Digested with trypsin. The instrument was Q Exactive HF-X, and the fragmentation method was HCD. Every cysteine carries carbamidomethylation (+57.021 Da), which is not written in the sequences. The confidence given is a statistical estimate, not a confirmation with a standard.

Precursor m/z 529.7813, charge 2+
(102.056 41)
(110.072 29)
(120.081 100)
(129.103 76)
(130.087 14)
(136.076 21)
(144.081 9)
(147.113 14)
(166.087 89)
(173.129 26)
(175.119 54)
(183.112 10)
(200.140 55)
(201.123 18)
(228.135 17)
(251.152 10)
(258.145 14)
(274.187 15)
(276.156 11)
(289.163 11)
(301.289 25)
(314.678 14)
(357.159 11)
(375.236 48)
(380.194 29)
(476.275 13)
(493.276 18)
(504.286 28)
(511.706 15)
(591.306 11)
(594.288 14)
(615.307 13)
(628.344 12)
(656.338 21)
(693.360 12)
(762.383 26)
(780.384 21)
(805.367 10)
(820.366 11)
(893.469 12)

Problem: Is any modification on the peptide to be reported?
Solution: Negative.

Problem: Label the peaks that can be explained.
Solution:
166.087 → y1 +F
200.140 → b2 +KA
594.288 → b6
693.360 → b7 +V
780.384 → b8 +S
893.469 → b9 +L
504.286 → y5-H2O
591.306 → y6-H2O
183.112 → b2-NH3
762.383 → b8-H2O
120.081 → Imm-F
136.076 → Imm-Y

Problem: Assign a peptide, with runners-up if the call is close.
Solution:
* KASYSGVSLF (prob. 0.99)

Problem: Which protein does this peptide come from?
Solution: Decorin (DCN, P07585), residues 321 to 330.